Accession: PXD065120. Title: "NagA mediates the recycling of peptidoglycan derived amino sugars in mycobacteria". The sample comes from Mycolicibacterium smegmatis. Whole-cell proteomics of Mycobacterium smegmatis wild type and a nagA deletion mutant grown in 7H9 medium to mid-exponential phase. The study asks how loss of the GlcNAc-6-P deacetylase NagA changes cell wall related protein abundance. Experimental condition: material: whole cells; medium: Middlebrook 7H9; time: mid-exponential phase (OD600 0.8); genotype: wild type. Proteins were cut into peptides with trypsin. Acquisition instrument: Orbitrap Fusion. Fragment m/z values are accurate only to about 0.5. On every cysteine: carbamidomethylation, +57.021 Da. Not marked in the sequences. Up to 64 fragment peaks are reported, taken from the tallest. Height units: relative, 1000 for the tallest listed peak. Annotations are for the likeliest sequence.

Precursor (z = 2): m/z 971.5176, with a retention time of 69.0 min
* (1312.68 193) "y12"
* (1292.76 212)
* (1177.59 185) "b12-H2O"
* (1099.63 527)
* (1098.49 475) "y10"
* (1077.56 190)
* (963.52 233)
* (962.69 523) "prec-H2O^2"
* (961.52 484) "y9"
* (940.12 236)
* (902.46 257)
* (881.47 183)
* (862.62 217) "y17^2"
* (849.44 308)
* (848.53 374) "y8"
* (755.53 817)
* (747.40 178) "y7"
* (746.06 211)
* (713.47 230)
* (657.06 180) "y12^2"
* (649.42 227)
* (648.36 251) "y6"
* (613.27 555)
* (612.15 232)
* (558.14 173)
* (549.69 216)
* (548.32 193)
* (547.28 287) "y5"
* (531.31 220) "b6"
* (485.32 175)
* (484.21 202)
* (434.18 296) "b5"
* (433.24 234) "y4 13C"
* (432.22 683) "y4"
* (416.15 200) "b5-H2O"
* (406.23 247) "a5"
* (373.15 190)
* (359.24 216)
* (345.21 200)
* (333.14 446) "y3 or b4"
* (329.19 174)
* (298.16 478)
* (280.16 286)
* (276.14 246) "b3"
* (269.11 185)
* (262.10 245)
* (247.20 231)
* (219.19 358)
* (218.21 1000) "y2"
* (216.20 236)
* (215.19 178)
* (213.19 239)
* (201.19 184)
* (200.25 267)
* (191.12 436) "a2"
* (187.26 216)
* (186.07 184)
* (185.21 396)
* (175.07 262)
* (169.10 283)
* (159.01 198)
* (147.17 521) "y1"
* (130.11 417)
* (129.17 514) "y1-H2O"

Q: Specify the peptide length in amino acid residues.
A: Residue count: 19.

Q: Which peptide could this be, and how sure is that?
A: AFGGTPVTIHLTVTDVDAK
ID confidence: 99%